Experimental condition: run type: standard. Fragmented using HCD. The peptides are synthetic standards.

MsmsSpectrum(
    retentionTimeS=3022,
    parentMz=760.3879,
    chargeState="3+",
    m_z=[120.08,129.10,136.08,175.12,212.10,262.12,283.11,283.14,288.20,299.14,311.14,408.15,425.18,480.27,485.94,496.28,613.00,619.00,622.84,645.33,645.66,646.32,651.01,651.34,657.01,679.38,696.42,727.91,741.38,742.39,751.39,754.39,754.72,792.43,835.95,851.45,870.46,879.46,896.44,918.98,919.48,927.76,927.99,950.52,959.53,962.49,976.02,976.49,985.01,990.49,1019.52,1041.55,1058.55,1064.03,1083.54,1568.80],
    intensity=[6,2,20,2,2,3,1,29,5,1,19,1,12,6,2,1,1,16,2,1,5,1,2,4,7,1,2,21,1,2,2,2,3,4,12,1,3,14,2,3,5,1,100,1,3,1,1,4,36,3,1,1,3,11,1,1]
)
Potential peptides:
  YFNPSSEPLGLDSRLWELR	0.99
Modified residues: none | Elemental formula: C104H155N27O31 | Monoisotopic mass: 2278.1382 Da | Precursor mass error: +1.6 ppm | Explained intensity: 87% | Bonds covered: 12 of 18 | Measured neutral mass: 2278.142 Da
Assigned peaks:
ion	m/z
y16++	927.99
y17++	985.01
a2+	283.14
y12++	727.91
imm(Y)	136.08
b2+	311.14
y16+++	619.00
y15++	879.46
y14++	835.95
b3+	425.18
y17+++	657.01
y7++	480.27
imm(F)	120.08
y2+	288.20
y16-NH3++	919.48
y13++	792.43
y17-NH3++	976.49
y18++	1058.55
int FN	262.12
precursor-NH3+++	754.72
y7+	959.53
y16-H2O++	918.98
y15-H2O++	870.46
y10++	622.84
y1+	175.12
precursor-H2O+++	754.39
int NP	212.10
b3-NH3+	408.15
int PLGLD	496.28
y11++	679.38